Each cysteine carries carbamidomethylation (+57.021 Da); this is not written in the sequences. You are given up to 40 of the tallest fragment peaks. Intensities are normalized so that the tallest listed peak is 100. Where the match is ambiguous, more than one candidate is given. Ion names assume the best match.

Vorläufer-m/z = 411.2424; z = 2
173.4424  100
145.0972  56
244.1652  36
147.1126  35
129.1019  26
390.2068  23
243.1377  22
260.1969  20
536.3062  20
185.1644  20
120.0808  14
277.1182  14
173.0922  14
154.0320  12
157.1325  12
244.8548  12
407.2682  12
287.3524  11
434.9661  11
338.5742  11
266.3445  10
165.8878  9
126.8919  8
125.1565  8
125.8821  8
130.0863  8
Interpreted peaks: 120.0808 (Imm-F), 129.1019 (y1-H2O), 130.0863 (y1-NH3), 145.0972 (a2), 147.1126 (y1), 173.0922 (b2), 260.1969 (y2), 407.2682 (y3), 536.3062 (y4)
Peptide matches:
- TAIEFLK - confident, 98%
Precursor mass error: +1.0 ppm; Explained intensity: 39%; Backbone bonds with an ion: 5 of 6; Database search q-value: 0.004; Protein match: Dynein axonemal heavy chain 17 (Dnah17, Q69Z23); Observed mass: 820.470 Da; Order taken from the database: T1-A2

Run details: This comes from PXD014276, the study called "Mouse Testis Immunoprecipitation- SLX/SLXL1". The sample material stems from Mus musculus. Testis lysate IP with SLX/SLXL1 antibody on protein A Dynabeads, on-bead trypsin digestion, C18 desalting, nano LC (C18 50 cm, 180 min gradient), Orbitrap Fusion, data-dependent CID. Conditions of this sample: material: testis lysate; treatment: SLX/SLXL1 antibody immunoprecipitation. Enzyme: trypsin. Peptide fragmentation: HCD.